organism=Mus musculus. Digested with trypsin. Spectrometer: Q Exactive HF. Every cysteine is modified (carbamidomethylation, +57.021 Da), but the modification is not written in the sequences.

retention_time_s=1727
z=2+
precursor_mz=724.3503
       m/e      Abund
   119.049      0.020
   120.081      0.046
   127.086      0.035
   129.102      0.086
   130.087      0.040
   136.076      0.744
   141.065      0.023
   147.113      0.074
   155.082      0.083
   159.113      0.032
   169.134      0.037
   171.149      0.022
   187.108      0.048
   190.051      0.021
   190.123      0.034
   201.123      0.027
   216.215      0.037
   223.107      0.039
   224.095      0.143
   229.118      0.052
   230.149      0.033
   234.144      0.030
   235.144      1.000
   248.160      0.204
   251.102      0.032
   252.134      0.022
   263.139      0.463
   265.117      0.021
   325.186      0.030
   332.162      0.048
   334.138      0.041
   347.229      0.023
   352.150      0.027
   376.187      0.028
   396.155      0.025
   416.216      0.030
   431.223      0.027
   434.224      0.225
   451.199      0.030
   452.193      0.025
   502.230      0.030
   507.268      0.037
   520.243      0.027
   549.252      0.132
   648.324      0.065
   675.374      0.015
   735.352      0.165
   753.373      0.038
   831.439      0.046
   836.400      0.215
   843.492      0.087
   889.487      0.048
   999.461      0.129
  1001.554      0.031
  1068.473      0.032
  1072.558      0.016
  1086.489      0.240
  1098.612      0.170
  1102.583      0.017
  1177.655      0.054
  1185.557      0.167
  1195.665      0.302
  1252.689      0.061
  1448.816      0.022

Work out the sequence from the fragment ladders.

Precursor: m/z 724.3503; charge: 2+; neutral mass: 1446.686 Da.

Series: y; read from: C-terminus; start: water plus a proton (19.018):
y1 147.113: +128.095 = K
y2 248.160: +101.047 = T
y(n) 434.224: +186.064 = possibly W, or A + D, or E + G
y(n) 549.252: +115.028 = D
y(n) 648.324: +99.072 = V
y(n) 735.352: +87.028 = S
y(n) 836.400: +101.048 = T
y(n) 999.461: +163.061 = Y
y(n) 1086.489: +87.028 = S
y(n) 1185.557: +99.068 = V
Interval from the last y ion to the full peptide (MH+): 262.14 = possibly V + Y

These singly charged ions give only part of the sequence: [gap 262.14]VSYTSVD[gap 186.064]TK.

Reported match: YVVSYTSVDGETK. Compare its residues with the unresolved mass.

YV accounts for the 262.14 gap (calc. 262.132).
GE accounts for the 186.064 gap (calc. 186.064).
The whole peptide comes to 1446.688 Da, against 1446.686 measured.

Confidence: confident
Assignments: 129.10 -> y1-H2O, 130.09 -> y1-NH3, 136.08 -> immonium Y, 147.11 -> y1, 159.11 -> int(VS-CO), 187.11 -> int(VS), 223.11 -> int(SY-CO), 230.15 -> y2-H2O, 235.14 -> a2, 248.16 -> y2, 251.10 -> int(SY), 263.14 -> b2, 265.12 -> int(YT), 334.14 -> int(SYT-H2O), 352.15 -> int(SYT), 416.22 -> y4-H2O, 434.22 -> y4, 549.25 -> y5, 648.32 -> y6, 735.35 -> y7, 836.40 -> y8, 999.46 -> y9, 1086.49 -> y10, 1185.56 -> y11
Apparently also in the isolation window: VPGPPGTPQVTAVTK/2 at m/z 724.91, with 347.23 -> y3, 831.44 -> b9, 843.49 -> y8, 1098.61 -> y11, 1102.58 -> b12, 1195.67 -> y12, 1252.69 -> y13